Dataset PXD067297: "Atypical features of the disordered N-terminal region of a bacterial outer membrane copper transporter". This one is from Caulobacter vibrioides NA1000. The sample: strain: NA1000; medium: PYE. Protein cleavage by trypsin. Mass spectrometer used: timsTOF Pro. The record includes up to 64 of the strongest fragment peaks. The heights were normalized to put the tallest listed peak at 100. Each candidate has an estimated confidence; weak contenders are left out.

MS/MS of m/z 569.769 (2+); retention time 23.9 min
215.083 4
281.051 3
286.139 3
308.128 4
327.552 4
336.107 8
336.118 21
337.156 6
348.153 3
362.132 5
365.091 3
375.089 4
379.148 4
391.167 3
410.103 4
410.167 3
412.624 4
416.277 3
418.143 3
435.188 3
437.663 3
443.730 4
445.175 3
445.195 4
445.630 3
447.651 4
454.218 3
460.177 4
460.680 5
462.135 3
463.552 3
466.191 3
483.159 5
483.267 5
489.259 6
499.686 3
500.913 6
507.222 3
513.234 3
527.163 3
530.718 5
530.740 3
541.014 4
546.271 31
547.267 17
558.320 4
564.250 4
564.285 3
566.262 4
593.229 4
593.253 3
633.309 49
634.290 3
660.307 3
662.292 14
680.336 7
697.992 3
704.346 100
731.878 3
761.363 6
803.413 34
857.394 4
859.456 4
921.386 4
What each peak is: 489.26: y3 +QWR, 546.27: y4 +G, 633.31: y5 +S, 704.35: y6 +A, 803.41: y7 +V, 336.12: b3 +DGY, 435.19: b4 +V, 593.25: b6 +AS, 308.13: a3
Potential peptides:
1. DGYVASGQWR, confident
Modifications: none; Share of listed intensity explained: 51%; Bond coverage: 5 of 9; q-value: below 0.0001; Taxon: Caulobacter vibrioides